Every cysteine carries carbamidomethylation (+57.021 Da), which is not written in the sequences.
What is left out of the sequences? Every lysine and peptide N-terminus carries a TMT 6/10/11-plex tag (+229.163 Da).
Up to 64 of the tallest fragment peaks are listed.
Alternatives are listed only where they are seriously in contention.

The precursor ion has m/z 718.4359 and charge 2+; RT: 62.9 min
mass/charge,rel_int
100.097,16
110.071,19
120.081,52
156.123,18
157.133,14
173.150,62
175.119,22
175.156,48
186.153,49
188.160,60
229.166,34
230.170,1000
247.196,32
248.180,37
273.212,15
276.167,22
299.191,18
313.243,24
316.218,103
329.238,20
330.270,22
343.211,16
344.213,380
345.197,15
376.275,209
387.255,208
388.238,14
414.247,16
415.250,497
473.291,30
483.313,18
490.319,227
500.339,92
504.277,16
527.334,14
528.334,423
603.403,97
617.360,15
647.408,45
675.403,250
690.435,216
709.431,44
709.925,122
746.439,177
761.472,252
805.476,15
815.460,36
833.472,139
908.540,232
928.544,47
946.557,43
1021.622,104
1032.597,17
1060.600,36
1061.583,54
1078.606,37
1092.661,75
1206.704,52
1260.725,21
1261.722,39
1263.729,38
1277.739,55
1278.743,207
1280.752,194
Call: NALFASLNK
Probability: 99%
Modifications: only the fixed ones
Precursor mass error: -1.9 ppm
Intensity explained: 79%
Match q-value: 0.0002
Protein match: Adenylyl cyclase-associated protein (CAP1, I3K7S3)
Position in protein: 253-261
Measured neutral mass: 1434.857 Da
Ions assigned: 230.17 = whole tag; 415.25 = b2; 528.33 = b3; 344.21 = b1; 761.47 = y5; 675.40 = b4; 908.54 = y6; 490.32 = y2; 690.44 = y4; 376.28 = y1; 387.26 = a2; 746.44 = b5; 833.47 = b6; 709.93 = prec-NH3(2+); 1021.62 = y7; 316.22 = a1; 603.40 = y3; 500.34 = a3; 1092.66 = y8; 120.08 = imm F; 928.54 = b7-H2O; 647.41 = a4; 709.43 = prec-H2O(2+); 946.56 = b7; 1060.60 = b8; 815.46 = b6-H2O; 473.29 = y2-NH3; 1032.60 = a8; 805.48 = a6

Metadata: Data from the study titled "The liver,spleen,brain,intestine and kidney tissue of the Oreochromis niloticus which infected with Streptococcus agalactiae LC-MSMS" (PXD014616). Species of origin: Oreochromis niloticus niloticus. The sample: fraction: 10. Proteolysis was carried out with trypsin. Instrument used: Q Exactive. Fragmentation used: HCD.